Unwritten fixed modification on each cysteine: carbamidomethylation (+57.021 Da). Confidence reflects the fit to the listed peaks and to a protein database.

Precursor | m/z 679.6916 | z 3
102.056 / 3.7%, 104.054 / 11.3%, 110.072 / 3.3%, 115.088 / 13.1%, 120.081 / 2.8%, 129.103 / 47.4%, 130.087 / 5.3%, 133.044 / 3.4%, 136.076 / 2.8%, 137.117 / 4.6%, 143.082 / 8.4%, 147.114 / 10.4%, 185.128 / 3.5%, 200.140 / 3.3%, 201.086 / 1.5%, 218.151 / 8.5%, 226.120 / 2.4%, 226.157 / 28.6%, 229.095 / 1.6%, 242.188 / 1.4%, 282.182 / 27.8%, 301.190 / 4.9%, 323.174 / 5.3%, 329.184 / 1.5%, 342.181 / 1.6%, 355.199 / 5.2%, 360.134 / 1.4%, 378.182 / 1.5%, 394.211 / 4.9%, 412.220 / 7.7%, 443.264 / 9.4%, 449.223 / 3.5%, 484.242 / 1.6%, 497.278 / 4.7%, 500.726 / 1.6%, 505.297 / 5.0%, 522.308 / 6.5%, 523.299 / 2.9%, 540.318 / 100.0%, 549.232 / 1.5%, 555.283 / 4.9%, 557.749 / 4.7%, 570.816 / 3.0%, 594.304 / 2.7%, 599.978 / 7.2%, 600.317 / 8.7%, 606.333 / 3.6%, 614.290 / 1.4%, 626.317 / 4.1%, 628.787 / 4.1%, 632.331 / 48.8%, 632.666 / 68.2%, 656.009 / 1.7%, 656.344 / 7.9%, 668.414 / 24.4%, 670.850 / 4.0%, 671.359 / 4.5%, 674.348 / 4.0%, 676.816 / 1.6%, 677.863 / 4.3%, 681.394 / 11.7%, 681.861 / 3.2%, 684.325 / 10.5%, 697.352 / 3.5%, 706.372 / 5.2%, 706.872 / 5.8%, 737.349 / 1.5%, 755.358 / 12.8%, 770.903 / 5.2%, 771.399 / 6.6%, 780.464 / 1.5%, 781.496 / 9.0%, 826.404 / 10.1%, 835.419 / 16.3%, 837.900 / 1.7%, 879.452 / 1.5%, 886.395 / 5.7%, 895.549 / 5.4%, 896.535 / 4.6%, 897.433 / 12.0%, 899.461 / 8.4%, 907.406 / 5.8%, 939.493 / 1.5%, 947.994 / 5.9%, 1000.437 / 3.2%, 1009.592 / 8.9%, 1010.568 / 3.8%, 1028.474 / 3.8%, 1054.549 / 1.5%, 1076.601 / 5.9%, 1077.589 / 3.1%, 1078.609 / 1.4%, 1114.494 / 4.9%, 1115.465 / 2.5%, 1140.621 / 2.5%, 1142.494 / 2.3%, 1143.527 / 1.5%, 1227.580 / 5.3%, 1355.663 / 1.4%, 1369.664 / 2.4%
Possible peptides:
#1 AAPKEEAEAMNNLKPPQAK (confidence 0.99)
Formula: C87H145N25O29S | Mass error: +8.3 ppm | Intensity explained: 76% | From protein: Ashwin (C2orf49, Q9BVC5) | Residues: 205-223 | Neutral mass: 2036.053 Da | Stretches of unproven order: P16-Q17
What each peak is: 540.318 y5; 632.666 y17+++ M+1; 632.331 y17+++; 129.103 y1-H2O; 226.157 internal PK; 668.414 y6; 835.419 y15++; 115.088 a2; 897.433 b9; 104.054 immonium M; 684.325 internal PKEEAE; 147.114 y1; 826.404 b8; 443.264 y4; 781.496 y7; 1009.592 y9; 600.317 y16+++ M+1; 218.151 y2; 143.082 b2; 899.461 y16++; 599.978 y16+++; 771.399 y14++ M+1; 947.994 y17++; 706.872 y13++ M+1; 895.549 y8; 323.174 internal PPQ; 130.087 y1-NH3; 770.903 y14++; 706.372 y13++; 355.199 internal PKE; 505.297 y9++; 394.211 internal PPQA; 555.283 internal PKEEA; 497.278 b5; 628.787 b12++; 626.317 b6; 670.850 y12++; 1028.474 b10; 102.056 immonium E; 606.333 y11++; 697.352 b7; 449.223 b9++; 200.140 y2-H2O; 570.816 y10++; 523.299 y5-NH3; 1140.621 y10; 1369.664 b13; 226.120 internal PQ; 656.009 y18+++; 837.900 b16-NH3++; 342.181 internal NNL; 484.242 internal PKEE; 229.095 internal NN; 676.816 b13-NH3++; 201.086 internal EA; 329.184 y3-NH3; 939.493 y17-NH3++; 242.188 internal LK; 360.134 internal MNN

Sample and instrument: Sample origin: Homo sapiens. Conditions of this sample: extract: whole proteome; method: triplex SILAC (light/medium/heavy), basic reversed-phase fractionation, Q Exactive; silac mix: light DMSO, medium lenalidomide 1 uM, heavy lenalidomide 10 uM; fraction: 18. Peptides were produced with trypsin as the protease. Peptides were fragmented with HCD.